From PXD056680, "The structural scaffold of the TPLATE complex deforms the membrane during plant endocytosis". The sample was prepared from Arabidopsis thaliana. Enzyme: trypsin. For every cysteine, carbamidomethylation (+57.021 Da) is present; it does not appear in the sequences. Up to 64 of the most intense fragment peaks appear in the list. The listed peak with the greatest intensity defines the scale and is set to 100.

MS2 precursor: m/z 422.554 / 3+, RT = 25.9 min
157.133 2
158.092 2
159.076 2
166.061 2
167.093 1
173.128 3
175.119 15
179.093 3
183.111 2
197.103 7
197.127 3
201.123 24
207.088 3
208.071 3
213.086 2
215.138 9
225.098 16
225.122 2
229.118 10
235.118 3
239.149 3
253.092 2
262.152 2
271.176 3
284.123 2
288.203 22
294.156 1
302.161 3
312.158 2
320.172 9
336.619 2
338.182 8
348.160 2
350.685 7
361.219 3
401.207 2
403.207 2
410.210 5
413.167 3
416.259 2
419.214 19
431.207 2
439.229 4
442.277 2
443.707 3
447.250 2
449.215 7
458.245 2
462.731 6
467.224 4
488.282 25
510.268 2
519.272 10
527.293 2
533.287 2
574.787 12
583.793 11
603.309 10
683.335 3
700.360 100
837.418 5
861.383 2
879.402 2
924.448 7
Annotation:
m/z 175.119: y1 +R
m/z 288.203: y2 +L
m/z 488.282: y4 +AE
m/z 603.309: y5 +D
m/z 302.161: y5^2+
m/z 700.360: y6 +P
m/z 350.685: y6^2+
m/z 837.418: y7 +H
m/z 419.214: y7^2+
m/z 924.448: y8 +S
m/z 462.731: y8^2+
m/z 519.272: y9^2+ +L
m/z 583.793: y10^2+ +E
m/z 229.118: b2 +VE
m/z 158.092: y1-NH3
m/z 271.176: y2-NH3
m/z 683.335: y6-NH3
m/z 410.210: y7-H2O^2+
m/z 510.268: y9-H2O^2+
m/z 574.787: y10-H2O^2+
m/z 201.123: a2
m/z 197.103: int(SH-CO)
m/z 207.088: int(SH-H2O)
m/z 213.086: int(PD)
m/z 225.098: int(SH)
m/z 235.118: int(HP)
m/z 284.123: int(PDA)
m/z 320.172: int(LSH-H2O)
m/z 338.182: int(LSH)
m/z 413.167: int(PDAE)
m/z 467.224: int(ELSH)
Candidate peptides:
  VELSHPDAELR (prob. 0.99)
Monoisotopic mass: 1264.6412 Da | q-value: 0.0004 | Precursor neutral mass: 1264.640 Da